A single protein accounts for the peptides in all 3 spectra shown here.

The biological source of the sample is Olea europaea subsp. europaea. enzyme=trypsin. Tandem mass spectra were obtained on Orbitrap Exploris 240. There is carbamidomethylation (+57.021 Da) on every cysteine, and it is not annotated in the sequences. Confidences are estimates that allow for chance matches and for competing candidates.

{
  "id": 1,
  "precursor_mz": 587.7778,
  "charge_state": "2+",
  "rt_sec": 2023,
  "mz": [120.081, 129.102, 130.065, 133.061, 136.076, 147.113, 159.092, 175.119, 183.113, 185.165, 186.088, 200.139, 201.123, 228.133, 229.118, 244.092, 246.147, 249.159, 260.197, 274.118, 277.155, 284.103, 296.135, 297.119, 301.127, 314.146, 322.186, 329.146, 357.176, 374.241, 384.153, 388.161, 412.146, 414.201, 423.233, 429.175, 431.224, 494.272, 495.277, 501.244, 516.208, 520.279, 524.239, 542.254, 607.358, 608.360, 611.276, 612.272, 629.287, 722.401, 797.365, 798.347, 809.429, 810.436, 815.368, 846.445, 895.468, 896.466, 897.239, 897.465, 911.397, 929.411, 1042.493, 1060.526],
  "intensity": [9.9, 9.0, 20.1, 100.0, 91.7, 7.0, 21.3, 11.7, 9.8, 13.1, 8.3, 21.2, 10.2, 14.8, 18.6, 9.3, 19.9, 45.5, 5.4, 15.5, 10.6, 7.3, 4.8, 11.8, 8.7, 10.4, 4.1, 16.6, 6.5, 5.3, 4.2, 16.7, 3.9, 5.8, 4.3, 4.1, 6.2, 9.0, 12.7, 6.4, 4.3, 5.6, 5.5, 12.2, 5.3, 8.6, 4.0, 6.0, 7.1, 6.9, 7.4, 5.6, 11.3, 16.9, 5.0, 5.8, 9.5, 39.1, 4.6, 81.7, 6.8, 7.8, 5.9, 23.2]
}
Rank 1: LDQGQSWNIN [0.99]
Labelled peaks: y1 at 133.061 | imm. W at 159.092 | y2 at 246.147 | b2 at 229.118 | SWN internal at 388.161 | y2-H2O at 228.133 | b5 at 542.254 | QGQ internal at 314.146 | a2 at 201.123 | b8 at 929.411 | b7-H2O at 797.365 | b6 at 629.287 | b8-H2O at 911.397 | b3 at 357.176 | SWNI internal at 501.244 | b9 at 1042.493 | b4 at 414.201 | b7-NH3 at 798.347 | b5-H2O at 524.239 | b7 at 815.368 | DQGQ internal at 429.175 | b6-H2O at 611.276

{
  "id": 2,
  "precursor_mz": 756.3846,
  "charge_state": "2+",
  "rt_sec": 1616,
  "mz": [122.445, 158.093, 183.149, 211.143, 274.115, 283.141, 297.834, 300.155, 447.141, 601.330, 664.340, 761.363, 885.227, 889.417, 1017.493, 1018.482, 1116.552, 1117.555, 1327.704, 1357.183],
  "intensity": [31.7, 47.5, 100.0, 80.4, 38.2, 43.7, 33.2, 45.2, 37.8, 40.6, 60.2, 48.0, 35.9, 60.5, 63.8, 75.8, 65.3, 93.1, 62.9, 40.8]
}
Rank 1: NAPIVQQCPSELR [0.99]
Labelled peaks: y9 at 1116.552 | y8 at 1017.493 | y7 at 889.417 | y6 at 761.363 | a2 at 158.093 | b3 at 283.141 | y5 at 601.330

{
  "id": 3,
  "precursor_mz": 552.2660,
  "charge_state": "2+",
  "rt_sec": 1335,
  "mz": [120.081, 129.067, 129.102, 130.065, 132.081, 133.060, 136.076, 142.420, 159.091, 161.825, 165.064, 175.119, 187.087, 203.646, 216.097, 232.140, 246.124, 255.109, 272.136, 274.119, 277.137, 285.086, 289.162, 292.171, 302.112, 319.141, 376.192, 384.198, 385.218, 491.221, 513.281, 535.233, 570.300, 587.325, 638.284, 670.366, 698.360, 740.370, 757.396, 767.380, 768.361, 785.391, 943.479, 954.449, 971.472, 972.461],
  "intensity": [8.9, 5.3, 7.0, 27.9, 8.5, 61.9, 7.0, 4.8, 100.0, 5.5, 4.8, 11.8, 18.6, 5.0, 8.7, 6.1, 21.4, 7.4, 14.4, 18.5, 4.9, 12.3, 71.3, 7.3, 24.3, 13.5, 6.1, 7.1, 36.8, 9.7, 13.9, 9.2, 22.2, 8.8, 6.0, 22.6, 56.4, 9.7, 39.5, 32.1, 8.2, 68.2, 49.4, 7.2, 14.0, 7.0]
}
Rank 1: RLDQGQSWN [0.98]
Labelled peaks: imm. W at 159.091 | b7 at 785.391 | y1 at 133.060 | b6 at 698.360 | a8 at 943.479 | a7 at 757.396 | b3 at 385.218 | b7-H2O at 767.380 | y2-NH3 at 302.112 | a6 at 670.366 | b5 at 570.300 | SW-CO internal at 246.124 | SW internal at 274.119 | b8 at 971.472 | b4 at 513.281 | y2 at 319.141 | QS internal at 216.097 | b7-NH3 at 768.361 | b8-NH3 at 954.449 | b7-H2O 2+ at 384.198 | b5-NH3 2+ at 277.137

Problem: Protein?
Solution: Thaumatin-like protein (E3SU11).

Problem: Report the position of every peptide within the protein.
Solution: RLDQGQSWN (48-56), LDQGQSWNIN (49-58), NAPIVQQCPSELR (146-158).

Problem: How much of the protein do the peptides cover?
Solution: They cover 11% of the protein, 24 of its 226 residues.